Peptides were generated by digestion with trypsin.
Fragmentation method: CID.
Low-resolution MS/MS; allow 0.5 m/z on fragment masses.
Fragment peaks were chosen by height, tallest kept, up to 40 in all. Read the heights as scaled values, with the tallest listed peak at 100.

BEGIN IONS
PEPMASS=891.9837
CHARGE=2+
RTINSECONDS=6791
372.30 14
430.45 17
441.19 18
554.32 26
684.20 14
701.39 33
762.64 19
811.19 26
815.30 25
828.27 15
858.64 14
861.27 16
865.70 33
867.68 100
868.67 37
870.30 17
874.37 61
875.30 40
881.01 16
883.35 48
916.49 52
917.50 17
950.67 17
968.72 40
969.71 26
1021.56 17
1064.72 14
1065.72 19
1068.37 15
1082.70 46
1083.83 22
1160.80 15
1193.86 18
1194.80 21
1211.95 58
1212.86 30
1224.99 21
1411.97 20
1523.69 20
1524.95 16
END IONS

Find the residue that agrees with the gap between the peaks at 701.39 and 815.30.
The match is asparagine (N): gap 113.91, residue mass 114.04.

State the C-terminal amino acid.
Lysine (K)

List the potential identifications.
[Carbamidomethyl]-ANESLENTPNLLAVLK
Confidence: strong

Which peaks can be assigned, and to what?
372.30 b(3); 430.45 y(4); 441.19 b(4)-H2O; 554.32 b(5)-H2O; 701.39 b(6); 815.30 b(7); 828.27 y(15) 2+; 867.68 y(8); 868.67 y(8) isotope; 883.35 prec-H2O 2+; 916.49 b(8); 917.50 b(8) isotope; 950.67 y(9)-H2O; 968.72 y(9); 969.71 y(9) isotope; 1064.72 y(10)-H2O; 1065.72 y(10)-NH3; 1082.70 y(10); 1083.83 y(10) isotope; 1193.86 y(11)-H2O; 1194.80 y(11)-NH3; 1211.95 y(11); 1212.86 y(11) isotope; 1411.97 y(13)

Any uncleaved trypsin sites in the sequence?
Zero.

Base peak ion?
m/z 867.68 is y(8): the last 8 residues (PNLLAVLK), charge 1+.